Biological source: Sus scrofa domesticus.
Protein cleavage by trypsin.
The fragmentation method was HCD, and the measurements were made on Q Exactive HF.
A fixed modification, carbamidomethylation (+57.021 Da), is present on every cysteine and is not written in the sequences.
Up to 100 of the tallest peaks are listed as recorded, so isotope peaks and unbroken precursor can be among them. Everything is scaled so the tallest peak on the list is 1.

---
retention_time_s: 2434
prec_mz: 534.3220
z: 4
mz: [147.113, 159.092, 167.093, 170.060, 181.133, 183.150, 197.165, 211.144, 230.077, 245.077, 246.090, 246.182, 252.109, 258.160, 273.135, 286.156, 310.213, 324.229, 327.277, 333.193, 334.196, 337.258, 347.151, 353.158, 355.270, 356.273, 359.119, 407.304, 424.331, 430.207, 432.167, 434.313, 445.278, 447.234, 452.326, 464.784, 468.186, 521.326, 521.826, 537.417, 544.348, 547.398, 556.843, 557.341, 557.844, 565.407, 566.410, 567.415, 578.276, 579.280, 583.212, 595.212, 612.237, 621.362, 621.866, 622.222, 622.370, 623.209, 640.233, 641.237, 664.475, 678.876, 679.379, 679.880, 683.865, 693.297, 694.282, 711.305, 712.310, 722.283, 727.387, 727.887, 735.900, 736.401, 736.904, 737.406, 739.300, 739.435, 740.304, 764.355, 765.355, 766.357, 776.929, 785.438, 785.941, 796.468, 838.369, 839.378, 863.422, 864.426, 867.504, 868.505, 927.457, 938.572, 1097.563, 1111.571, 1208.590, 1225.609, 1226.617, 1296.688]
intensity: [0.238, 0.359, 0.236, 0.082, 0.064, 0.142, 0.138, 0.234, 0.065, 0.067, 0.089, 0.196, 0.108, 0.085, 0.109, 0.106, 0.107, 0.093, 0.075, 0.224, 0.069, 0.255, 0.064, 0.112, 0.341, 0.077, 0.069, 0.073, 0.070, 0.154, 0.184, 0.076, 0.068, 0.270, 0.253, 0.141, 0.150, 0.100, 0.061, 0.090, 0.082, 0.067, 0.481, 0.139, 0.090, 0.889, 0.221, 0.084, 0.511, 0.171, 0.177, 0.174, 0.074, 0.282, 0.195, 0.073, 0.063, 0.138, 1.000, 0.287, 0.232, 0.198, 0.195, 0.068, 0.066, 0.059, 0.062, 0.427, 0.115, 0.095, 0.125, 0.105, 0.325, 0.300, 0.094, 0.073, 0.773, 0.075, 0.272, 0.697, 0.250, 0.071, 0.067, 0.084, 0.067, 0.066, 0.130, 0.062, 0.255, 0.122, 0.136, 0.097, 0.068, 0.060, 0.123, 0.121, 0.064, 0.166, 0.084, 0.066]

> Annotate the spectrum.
{"147.113": "y1", "246.182": "y2", "310.213": "PLV internal", "324.229": "b6-NH3^2", "327.277": "a3", "337.258": "b3-H2O", "355.270": "b3", "356.273": "b3 isotope", "359.119": "NDE internal", "424.331": "a4", "434.313": "b4-H2O", "445.278": "y4", "452.326": "b4", "464.784": "y8^2", "521.326": "y9^2", "521.826": "y9^2 isotope", "537.417": "a5", "544.348": "y5", "547.398": "b5-H2O", "556.843": "y10^2", "557.341": "y10^2 isotope", "557.844": "y10^2 2nd isotope", "565.407": "b5", "566.410": "b5 isotope", "567.415": "b5 2nd isotope", "621.362": "y11^2", "621.866": "y11^2 isotope", "622.370": "y11^2 2nd isotope", "664.475": "b6", "678.876": "y12^2", "679.379": "y12^2 isotope", "679.880": "y12^2 2nd isotope", "727.387": "y13-NH3^2", "727.887": "y13-NH3^2 isotope", "735.900": "y13^2", "736.401": "y13^2 isotope", "736.904": "y13^2 2nd isotope", "737.406": "y13^2 3rd isotope", "776.929": "y14-NH3^2", "785.438": "y14^2", "785.941": "y14^2 isotope"}

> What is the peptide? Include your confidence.
KLLPLVNDEALIRDVAQVK
Chance of being right: 99%
Runners-up: -

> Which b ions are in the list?
b3, b4, b5 and b6.

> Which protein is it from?
Alpha-1,4 glucan phosphorylase (PYGB, A0A5G2QWP3), residues 526 to 544; it is shared, with other genes numbering 12.

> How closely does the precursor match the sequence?
The error is +3.2 ppm relative to the theoretical m/z of 534.3203.